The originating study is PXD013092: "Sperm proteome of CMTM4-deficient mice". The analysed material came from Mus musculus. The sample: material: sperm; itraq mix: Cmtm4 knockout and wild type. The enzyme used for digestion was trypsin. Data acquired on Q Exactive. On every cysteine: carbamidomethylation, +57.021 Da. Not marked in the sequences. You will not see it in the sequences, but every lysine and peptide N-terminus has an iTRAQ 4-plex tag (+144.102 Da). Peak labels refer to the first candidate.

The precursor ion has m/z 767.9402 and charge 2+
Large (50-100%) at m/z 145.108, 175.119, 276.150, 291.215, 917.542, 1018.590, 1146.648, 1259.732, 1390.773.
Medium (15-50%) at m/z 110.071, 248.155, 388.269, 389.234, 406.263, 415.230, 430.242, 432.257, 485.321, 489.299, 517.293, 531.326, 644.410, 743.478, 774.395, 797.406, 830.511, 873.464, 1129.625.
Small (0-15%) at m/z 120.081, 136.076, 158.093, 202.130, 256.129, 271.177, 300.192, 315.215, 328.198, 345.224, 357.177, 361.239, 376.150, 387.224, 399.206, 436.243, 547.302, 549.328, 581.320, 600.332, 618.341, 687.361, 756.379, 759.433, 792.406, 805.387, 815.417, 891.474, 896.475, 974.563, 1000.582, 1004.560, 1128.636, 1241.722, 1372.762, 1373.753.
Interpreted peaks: [(175.119, "y1"), (345.224, "y3"), (432.257, "y4"), (531.326, "y5"), (644.410, "y6"), (743.478, "y7"), (830.511, "y8"), (917.542, "y9"), (1018.590, "y10"), (1146.648, "y11"), (1259.732, "y12"), (276.150, "b1"), (389.234, "b2"), (517.293, "b3"), (618.341, "b4"), (792.406, "b6"), (891.474, "b7"), (1004.560, "b8"), (158.093, "y1-17"), (271.177, "y2-17"), (328.198, "y3-17"), (415.230, "y4-17"), (1000.582, "y10-18"), (1128.636, "y11-18"), (1129.625, "y11-17"), (1241.722, "y12-18"), (600.332, "b4-18"), (687.361, "b5-18"), (774.395, "b6-18"), (873.464, "b7-18"), (248.155, "a1"), (361.239, "a2"), (489.299, "a3"), (759.433, "precursor-17^2"), (300.192, "internal SVL"), (387.224, "internal SSVL"), (145.108, "tag ion")]
Shortlist:
1. MLQTSSVLVSGLR [99%]
Modified residues: only the fixed ones | Elemental formula: C63[13C]3H119N18[15N]O20S | Precursor error: -0.8 ppm | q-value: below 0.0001 | Source protein: Ubiquitin-like modifier-activating enzyme 1 (Uba1, Q02053) | Location: 69-81 | Taxon: Mus musculus | Neutral mass: 1533.866 Da